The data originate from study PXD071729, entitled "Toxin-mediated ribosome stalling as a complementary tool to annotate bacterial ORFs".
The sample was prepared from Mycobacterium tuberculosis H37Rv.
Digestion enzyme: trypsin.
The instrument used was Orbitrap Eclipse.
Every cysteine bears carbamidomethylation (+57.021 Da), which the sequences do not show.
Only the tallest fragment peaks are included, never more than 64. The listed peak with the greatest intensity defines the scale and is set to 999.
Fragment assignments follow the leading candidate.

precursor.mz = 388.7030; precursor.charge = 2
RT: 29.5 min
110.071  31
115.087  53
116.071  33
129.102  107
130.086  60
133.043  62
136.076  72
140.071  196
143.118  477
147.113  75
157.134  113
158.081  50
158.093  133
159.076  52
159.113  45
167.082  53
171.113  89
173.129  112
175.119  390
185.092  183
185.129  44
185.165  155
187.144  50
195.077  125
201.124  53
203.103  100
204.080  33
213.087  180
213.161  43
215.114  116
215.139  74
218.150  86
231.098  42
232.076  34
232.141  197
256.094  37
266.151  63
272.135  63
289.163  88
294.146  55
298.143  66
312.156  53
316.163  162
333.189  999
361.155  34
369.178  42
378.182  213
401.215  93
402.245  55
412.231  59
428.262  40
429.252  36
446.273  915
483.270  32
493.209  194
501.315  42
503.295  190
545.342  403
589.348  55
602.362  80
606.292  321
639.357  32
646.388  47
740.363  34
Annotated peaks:
  147.113 y(1)
  218.150 y(2)
  378.182 y(3)
  493.209 y(4)
  606.292 y(5)
  171.113 b(2)
  129.102 y(1)-H2O
  130.086 y(1)-NH3
  201.124 y(2)-NH3
  361.155 y(3)-NH3
  143.118 a(2)
  133.043 imm(C(cam))
Call: AVLDCAK
Est. probability: 0.99
Also possible: none
Molecular formula: C32H57N9O11S
Calculated mass: 775.3898 Da
Precursor error: +2.1 ppm
Matched intensity: 22%
Bond coverage: 5 of 6
Taxon: Mycobacterium tuberculosis
Another precursor seems to contribute: ETVITGR (2+), giving y(1) 175.119, b(2) 231.098, y(2) 232.141, y(3) 333.189, y(4) 446.273, y(5) 545.342, y(6) 646.388